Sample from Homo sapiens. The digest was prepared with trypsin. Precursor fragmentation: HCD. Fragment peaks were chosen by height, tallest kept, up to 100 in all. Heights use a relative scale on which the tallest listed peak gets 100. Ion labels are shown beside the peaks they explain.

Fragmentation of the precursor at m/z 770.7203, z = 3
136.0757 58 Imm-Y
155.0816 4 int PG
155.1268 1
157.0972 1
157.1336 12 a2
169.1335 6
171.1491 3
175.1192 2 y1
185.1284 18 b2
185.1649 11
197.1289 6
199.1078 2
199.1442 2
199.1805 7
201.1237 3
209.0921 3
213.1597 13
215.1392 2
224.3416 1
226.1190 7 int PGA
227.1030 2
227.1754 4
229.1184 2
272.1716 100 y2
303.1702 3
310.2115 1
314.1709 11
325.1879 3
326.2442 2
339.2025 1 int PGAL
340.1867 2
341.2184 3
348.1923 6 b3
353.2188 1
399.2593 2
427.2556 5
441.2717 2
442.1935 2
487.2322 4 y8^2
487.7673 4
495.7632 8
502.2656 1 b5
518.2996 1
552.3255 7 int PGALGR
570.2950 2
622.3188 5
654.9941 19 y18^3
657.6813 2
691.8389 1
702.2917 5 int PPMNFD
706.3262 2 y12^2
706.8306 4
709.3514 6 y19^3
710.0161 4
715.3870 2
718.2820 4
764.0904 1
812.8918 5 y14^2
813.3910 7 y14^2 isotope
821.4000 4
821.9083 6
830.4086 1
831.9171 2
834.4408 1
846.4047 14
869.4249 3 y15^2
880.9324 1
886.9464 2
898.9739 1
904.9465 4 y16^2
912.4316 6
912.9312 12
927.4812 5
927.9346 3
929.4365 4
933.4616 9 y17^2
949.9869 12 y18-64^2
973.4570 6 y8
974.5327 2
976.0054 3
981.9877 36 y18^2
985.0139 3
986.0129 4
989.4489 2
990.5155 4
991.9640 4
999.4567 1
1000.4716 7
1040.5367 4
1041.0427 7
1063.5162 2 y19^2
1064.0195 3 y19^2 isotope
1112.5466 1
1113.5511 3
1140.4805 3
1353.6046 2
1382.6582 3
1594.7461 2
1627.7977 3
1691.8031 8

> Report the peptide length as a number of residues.
21 amino acid residues.

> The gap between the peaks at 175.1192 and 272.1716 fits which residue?
With a residue mass of 97.0528, proline (P) matches the gap of 97.0524.

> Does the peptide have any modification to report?
Yes, it bears oxidation on M13.

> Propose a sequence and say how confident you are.
ALYPGALGRPPPM[Oxidation]PPMNFDPR, probability 98%